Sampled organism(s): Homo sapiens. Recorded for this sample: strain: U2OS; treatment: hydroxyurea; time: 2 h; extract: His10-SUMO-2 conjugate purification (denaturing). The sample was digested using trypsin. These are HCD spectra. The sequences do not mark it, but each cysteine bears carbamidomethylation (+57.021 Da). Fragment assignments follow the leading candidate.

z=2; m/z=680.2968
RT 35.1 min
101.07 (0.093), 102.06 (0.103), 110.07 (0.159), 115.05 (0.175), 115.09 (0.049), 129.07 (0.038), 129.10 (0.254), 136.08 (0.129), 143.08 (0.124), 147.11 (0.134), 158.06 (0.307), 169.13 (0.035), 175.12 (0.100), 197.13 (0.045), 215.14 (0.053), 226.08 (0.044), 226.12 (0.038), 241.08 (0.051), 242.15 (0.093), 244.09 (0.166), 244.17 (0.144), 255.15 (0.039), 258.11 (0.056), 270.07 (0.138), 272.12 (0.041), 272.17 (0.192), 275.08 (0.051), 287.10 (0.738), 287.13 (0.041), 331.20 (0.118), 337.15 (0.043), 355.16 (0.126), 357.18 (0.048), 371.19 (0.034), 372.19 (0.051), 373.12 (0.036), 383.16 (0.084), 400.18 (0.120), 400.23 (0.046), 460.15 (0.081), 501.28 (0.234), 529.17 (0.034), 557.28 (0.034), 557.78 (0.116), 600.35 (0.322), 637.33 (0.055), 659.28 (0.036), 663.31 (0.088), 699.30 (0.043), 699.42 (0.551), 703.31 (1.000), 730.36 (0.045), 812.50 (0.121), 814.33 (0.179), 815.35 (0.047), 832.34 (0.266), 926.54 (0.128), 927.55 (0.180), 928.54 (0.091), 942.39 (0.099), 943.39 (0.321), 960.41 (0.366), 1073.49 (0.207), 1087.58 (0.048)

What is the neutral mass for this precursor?
It is 1358.579 Da, since (m/z − 1.00728) × 2 gives that value.

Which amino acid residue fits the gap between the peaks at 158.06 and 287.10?
Measured gap 129.04 versus residue mass 129.04: a match to glutamate (E).

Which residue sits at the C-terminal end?
Lysine, symbol K.

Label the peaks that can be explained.
703.31 (y6), 287.10 (b2), 960.41 (y8), 943.39 (y8-NH3), 158.06 (b1), 832.34 (y7), 129.10 (y1-H2O), 1073.49 (y9), 244.17 (y2), 270.07 (b2-NH3), 147.11 (y1), 355.16 (int QEP), 400.18 (b3), 331.20 (y3), 102.06 (imm E), 942.39 (y8-H2O), 101.07 (imm Q), 242.15 (int LQ), 383.16 (b3-NH3), 460.15 (int PCDS), 258.11 (int QE), 372.19 (a3), 337.15 (int QEP-H2O), 373.12 (int PCD), 371.19 (int ELQ)

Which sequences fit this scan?
* (+43.01)-NELQEPCDSPK	near certain